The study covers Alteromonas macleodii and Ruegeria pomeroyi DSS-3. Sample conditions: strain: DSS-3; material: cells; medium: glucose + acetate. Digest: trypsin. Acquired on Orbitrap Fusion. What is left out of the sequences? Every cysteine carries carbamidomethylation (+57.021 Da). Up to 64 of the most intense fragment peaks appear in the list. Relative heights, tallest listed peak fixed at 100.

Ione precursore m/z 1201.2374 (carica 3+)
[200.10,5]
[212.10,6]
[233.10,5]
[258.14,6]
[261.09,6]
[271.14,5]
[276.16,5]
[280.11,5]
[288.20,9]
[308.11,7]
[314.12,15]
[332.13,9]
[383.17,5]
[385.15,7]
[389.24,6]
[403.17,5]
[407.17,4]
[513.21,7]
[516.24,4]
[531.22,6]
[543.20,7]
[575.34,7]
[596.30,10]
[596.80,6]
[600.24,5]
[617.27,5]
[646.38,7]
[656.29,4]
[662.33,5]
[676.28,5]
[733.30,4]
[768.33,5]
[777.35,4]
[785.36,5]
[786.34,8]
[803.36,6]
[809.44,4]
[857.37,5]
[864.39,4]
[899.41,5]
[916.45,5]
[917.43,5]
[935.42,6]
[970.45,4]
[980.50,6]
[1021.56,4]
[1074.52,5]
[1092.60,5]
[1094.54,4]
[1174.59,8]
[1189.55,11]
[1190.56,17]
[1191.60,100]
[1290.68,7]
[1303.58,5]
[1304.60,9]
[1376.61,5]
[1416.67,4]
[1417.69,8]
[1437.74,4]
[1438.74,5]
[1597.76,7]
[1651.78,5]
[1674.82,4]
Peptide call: EMAAQYGLAVADKPDSQDICFVPNGNYASVIEK with an M+1 precursor
Probability correct: 0.90
PTMs: only the fixed ones | Intensity explained: 66% | Bonds covered: 17 of 32 | Protein: tRNA-specific 2-thiouridylase MnmA (mnmA, Q5LST9) | Species: Ruegeria pomeroyi | Neutral mass: 3600.690 Da (M+1 peak) | Residues the ladder does not order: E1-M2, Y6-L8, V10-I19, G25-N26, S29-V30, E32-K33
Identified fragments: 200.10: AQ internal | 212.10: PN internal | 233.10: a2 | 258.14: y2-H2O | 261.09: b2 | 271.14: AAQ internal | 276.16: y2 | 280.11: CF-CO internal | 308.11: CF internal | 314.12: b3-H2O | 332.13: b3 | 383.17: PNGN internal | 385.15: b4-H2O | 389.24: y3 | 403.17: b4 | 407.17: CFV internal | 513.21: b5-H2O | 531.22: b5 | 543.20: PDSQD internal | 575.34: y5 | 596.30: y11^2+ | 617.27: PNGNYA internal | 646.38: y6 | 656.29: PDSQDI internal | 676.28: b6-H2O | 733.30: b7-H2O | 809.44: y7 | 864.39: b8 | 917.43: b9-H2O | 935.42: b9 | 980.50: y9 | 1094.54: y10 | 1191.60: y11 | 1290.68: y12 | 1437.74: y13 | 1438.74: y13 M+1 | 1597.76: y14